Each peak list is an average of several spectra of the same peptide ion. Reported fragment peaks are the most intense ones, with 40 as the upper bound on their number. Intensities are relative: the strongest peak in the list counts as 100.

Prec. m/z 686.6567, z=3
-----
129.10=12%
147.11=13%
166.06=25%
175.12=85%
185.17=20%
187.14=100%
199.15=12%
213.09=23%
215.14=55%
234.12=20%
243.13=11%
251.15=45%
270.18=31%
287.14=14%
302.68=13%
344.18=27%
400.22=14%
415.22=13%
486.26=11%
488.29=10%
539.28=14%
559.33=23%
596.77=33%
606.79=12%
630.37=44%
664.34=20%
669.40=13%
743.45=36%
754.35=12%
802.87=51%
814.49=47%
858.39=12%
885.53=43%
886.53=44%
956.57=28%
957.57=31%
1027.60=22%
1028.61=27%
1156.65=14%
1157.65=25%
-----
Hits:
1. IPDQPSLDGNTVDMDRER: possible, 60%
2. another sequence or form: possible, 40%
Assignments:
-----
129.10=12% unknown
147.11=13% unknown
166.06=25% unknown
175.12=85% y1+
185.17=20% unknown
187.14=100% unknown
199.15=12% unknown
213.09=23% unknown
215.14=55% unknown
234.12=20% unknown
243.13=11% unknown
251.15=45% unknown
270.18=31% unknown
287.14=14% y2-NH3+
302.68=13% unknown
344.18=27% unknown
400.22=14% unknown
415.22=13% unknown
486.26=11% unknown
488.29=10% unknown
539.28=14% unknown
559.33=23% unknown
596.77=33% y10++
606.79=12% unknown
630.37=44% unknown
664.34=20% unknown
669.40=13% unknown
743.45=36% unknown
754.35=12% y13++
802.87=51% y14++
814.49=47% unknown
858.39=12% y15-NH3++
885.53=43% unknown
886.53=44% unknown
956.57=28% unknown
957.57=31% unknown
1027.60=22% unknown
1028.61=27% unknown
1156.65=14% unknown
1157.65=25% unknown
-----

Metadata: The sample was sourced from Escherichia coli. MS2 fragmentation method: HCD.